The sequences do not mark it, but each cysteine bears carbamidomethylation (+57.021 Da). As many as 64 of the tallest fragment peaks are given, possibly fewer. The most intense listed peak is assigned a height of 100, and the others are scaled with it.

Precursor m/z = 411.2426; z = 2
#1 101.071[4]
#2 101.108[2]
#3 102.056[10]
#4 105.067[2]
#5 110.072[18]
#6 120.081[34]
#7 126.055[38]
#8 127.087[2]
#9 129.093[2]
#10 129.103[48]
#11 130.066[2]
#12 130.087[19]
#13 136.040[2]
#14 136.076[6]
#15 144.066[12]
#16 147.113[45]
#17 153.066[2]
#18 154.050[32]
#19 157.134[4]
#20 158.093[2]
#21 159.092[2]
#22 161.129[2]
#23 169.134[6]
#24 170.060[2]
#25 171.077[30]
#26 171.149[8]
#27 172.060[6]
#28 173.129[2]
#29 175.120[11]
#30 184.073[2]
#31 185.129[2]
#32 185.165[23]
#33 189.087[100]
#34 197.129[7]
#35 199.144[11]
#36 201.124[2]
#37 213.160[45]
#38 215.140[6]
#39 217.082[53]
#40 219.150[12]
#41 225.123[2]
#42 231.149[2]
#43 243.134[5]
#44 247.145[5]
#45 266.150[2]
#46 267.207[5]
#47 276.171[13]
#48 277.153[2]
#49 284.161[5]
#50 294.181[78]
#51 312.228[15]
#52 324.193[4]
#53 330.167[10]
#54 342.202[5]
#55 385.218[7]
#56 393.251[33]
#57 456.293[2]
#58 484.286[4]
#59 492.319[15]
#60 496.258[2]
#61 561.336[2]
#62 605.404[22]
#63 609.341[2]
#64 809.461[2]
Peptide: SELVVFK (confidence 99%)
Modified residues: none
Formula: C39H64N8O11
Monoisotopic mass: 820.4695 Da
Source protein: Sugar phosphate phosphatase (NCU07814, Q7S042)
Taxon: Neurospora crassa
Measured neutral mass: 820.471 Da
Order not shown by the fragments: S1-E2
Peak annotations:
147.113: y1
294.181: y2
393.251: y3
492.319: y4
605.404: y5
217.082: b2
330.167: b3
129.103: y1-H2O
130.087: y1-NH3
276.171: y2-H2O
277.153: y2-NH3
189.087: a2
171.149: internal-VV-CO
185.165: internal-LV-CO
199.144: internal-VV
213.160: internal-LV
215.140: internal-EL-CO
219.150: internal-VF-CO
225.123: internal-EL-H2O
243.134: internal-EL
247.145: internal-VF
312.228: internal-LVV
324.193: internal-ELV-H2O
342.202: internal-ELV
101.108: imm. K
102.056: imm. E
120.081: imm. F

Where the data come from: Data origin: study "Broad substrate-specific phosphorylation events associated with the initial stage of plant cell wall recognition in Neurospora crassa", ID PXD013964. The sample originates from Neurospora crassa. Experimental condition: strain: FGSC 2489; genotype: wild type; medium: Vogel's salts, pre-grown on 2% sucrose; treatment: D-galacturonic acid + L-rhamnose; dose: 1 mM each; time: 2 minute. Enzyme: trypsin. Instrument: Q Exactive.